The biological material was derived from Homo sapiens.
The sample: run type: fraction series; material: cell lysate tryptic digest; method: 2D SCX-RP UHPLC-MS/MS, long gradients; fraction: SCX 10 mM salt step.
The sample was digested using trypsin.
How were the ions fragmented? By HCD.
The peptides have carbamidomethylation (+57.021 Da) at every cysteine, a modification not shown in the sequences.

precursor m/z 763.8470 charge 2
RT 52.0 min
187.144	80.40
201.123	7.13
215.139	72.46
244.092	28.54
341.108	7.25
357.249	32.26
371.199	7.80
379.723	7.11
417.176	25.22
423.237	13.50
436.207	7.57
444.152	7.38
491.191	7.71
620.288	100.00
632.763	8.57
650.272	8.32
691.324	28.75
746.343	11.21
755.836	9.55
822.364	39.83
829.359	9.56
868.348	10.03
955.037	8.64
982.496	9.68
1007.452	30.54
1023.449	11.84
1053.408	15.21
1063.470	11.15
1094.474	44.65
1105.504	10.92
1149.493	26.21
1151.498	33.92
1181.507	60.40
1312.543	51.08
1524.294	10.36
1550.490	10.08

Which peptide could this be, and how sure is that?
#1 TLMSSGQMAPSSSN(+0.98)K: 0.99

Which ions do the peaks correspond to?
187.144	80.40 [a_2]
201.123	7.13 [?]
215.139	72.46 [b_2]
244.092	28.54 [?]
341.108	7.25 [?]
357.249	32.26 [?]
371.199	7.80 [?]
379.723	7.11 [?]
417.176	25.22 [?]
423.237	13.50 [?]
436.207	7.57 [y_4]
444.152	7.38 [?]
491.191	7.71 [?]
620.288	100.00 [y_6]
632.763	8.57 [?]
650.272	8.32 [?]
691.324	28.75 [y_7]
746.343	11.21 [?]
755.836	9.55 [?]
822.364	39.83 [y_8]
829.359	9.56 [?]
868.348	10.03 [?]
955.037	8.64 [?]
982.496	9.68 [?]
1007.452	30.54 [y_10]
1023.449	11.84 [?]
1053.408	15.21 [?]
1063.470	11.15 [?]
1094.474	44.65 [y_11]
1105.504	10.92 [?]
1149.493	26.21 [?]
1151.498	33.92 [?]
1181.507	60.40 [y_12]
1312.543	51.08 [y_13]
1524.294	10.36 [?]
1550.490	10.08 [?]

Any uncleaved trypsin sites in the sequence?
Zero.

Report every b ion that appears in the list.
b2.

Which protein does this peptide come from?
Proteasome adapter and scaffold protein ECM29 (ECPAS, Q5VYK3), residues 632 to 646.

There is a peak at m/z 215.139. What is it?
The identity of the m/z 215.139 peak is b_2: the first 2 residues (TL), charge 1+.